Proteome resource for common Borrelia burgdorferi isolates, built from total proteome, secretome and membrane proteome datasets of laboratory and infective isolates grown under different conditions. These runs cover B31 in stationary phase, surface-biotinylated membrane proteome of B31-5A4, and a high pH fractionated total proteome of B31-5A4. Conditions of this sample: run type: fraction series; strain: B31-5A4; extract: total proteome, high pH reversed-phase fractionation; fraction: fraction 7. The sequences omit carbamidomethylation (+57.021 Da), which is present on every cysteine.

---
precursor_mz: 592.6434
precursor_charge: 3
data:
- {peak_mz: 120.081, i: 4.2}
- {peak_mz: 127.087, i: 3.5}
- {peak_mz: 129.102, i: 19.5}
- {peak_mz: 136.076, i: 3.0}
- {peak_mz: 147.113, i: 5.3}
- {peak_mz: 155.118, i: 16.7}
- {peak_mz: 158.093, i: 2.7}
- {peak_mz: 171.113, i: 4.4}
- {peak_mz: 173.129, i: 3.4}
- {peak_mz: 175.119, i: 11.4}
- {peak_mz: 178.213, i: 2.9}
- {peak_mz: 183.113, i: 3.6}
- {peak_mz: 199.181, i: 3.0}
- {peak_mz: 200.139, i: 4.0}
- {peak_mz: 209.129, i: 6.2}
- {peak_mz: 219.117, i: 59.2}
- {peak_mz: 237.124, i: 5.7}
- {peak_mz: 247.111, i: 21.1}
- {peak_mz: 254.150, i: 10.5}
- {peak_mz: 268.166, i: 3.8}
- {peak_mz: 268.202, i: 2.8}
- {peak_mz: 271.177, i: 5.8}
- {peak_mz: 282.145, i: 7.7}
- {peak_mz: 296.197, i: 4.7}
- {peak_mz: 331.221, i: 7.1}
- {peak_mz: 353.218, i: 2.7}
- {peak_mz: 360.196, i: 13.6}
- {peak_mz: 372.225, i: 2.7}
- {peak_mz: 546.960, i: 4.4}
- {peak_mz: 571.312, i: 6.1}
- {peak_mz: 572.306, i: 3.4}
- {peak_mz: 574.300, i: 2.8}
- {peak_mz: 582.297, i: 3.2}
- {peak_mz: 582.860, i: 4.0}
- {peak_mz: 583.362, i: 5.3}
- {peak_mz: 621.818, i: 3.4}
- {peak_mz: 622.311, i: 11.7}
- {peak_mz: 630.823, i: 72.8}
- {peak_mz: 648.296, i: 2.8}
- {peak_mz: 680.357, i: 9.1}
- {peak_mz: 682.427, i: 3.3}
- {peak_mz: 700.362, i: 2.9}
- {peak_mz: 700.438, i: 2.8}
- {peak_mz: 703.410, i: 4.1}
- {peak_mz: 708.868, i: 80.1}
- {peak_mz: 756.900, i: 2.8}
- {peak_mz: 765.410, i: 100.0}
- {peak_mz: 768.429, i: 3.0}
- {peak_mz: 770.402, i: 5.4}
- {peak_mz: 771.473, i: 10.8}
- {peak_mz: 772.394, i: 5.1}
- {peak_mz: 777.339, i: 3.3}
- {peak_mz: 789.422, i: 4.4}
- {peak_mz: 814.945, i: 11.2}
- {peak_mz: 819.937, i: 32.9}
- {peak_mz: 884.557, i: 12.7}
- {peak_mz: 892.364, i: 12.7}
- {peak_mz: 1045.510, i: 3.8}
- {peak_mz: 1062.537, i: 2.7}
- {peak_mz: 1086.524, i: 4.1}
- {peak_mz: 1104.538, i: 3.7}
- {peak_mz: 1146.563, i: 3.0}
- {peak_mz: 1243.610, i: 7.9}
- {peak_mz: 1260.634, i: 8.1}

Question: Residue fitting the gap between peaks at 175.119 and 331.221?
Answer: Observed 156.102, residue mass 156.101, matched to arginine (R).

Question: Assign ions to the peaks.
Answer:
y1: 175.119
y2: 331.221
y6: 789.422
y8: 1062.537
y9++: 582.297
y10: 1260.634
y10++: 630.823
y11++: 680.357
y12++: 708.868
y13++: 765.410
y14++: 814.945
b2: 247.111
b3: 360.196
y1-NH3: 158.093
y6-NH3: 772.394
y8-NH3: 1045.510
y9-NH3: 1146.563
y10-NH3: 1243.610
y10-H2O++: 621.818
y10-NH3++: 622.311
y13-NH3++: 756.900
b2-CH4SO: 183.113
b3-CH4SO: 296.197
b4-CH4SO: 353.218
a2: 219.117
precursor-CH4SO+++: 571.312
int(IG): 171.113
int(GVP): 254.150

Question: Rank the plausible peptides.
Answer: M(ox)VIGVPTCITEVERR
Confidence: 99%

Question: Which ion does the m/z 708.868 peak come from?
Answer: The identity of the m/z 708.868 peak is y12++: the last 12 residues (GVPTCITEVERR), charge 2+.

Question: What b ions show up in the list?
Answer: b2 and b3.

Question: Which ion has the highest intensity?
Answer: For m/z 765.410, the assignment is y13++: the last 13 residues (IGVPTCITEVERR), charge 2+.

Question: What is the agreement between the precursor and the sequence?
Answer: The deviation from the calculated m/z of 592.6429 is +0.8 ppm.